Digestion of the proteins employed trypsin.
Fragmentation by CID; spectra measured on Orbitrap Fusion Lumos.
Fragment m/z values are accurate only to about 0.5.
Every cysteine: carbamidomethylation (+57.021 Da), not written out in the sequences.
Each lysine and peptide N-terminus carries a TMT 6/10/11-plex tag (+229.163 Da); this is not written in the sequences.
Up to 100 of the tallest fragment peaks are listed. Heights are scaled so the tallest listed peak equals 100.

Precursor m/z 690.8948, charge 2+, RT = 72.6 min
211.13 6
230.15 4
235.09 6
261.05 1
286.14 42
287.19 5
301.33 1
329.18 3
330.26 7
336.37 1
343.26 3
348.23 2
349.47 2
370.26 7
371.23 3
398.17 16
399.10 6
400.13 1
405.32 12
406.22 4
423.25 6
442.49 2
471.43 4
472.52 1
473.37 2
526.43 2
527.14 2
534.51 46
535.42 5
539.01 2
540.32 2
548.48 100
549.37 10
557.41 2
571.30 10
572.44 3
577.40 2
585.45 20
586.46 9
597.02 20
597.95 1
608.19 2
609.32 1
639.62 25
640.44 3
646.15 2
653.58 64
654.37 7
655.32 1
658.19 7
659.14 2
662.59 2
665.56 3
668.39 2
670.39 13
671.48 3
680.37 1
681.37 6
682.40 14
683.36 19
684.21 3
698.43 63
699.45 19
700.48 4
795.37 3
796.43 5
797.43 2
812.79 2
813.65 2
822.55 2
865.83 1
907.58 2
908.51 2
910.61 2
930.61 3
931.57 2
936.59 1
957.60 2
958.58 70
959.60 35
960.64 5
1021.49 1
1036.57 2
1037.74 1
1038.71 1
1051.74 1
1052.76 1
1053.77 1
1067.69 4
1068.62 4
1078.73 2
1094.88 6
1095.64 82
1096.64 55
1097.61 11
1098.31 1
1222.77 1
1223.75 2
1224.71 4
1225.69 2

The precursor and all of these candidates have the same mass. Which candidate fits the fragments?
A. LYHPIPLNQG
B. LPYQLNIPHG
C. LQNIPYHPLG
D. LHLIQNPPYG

Candidate C, LQNIPYHPLG.

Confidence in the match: high, 99%
Fragment assignments:
mz,ion
286.14,y3
423.25,y4
683.36,y6
796.43,y7
910.61,y8
343.26,b1
471.43,b2
585.45,b3
698.43,b4
795.37,b5
958.58,b6
1095.64,b7
548.48,b7++
597.02,b8++
653.58,b9++
405.32,y4-H2O
681.37,b4-NH3
670.39,a4
930.61,a6
1067.69,a7
472.52,b2 M+1
684.21,y6 M+1
699.45,b4 M+1
797.43,y7 M+1
959.60,b6 M+1
1096.64,b7 M+1